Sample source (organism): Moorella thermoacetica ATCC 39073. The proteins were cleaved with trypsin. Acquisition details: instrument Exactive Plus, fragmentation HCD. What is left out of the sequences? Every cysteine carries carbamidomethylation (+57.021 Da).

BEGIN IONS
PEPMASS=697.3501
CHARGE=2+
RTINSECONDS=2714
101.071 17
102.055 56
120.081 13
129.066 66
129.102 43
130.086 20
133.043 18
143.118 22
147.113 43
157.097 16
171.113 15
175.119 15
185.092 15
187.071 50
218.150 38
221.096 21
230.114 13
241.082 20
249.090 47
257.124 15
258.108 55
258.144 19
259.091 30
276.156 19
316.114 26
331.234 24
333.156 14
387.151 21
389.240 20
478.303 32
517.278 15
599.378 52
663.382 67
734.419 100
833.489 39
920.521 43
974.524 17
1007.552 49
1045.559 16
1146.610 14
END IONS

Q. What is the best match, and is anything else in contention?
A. AGEESSVAGQFLAK [0.99]

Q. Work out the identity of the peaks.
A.
101.071: a2
102.055: E immonium
120.081: F immonium
129.066: b2
129.102: y1-H2O
130.086: y1-NH3
143.118: internal-VA-CO
147.113: y1
171.113: internal-VA
187.071: internal-GE
218.150: y2
230.114: a3
241.082: internal-EE-H2O
257.124: internal-AGQ
258.108: b3
258.144: internal-SVA
259.091: internal-EE
316.114: internal-GEE
331.234: y3
333.156: internal-GQF
387.151: b4
478.303: y4
663.382: y6
734.419: y7
833.489: y8
920.521: y9
1007.552: y10

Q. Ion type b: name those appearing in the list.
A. b2, b3 and b4.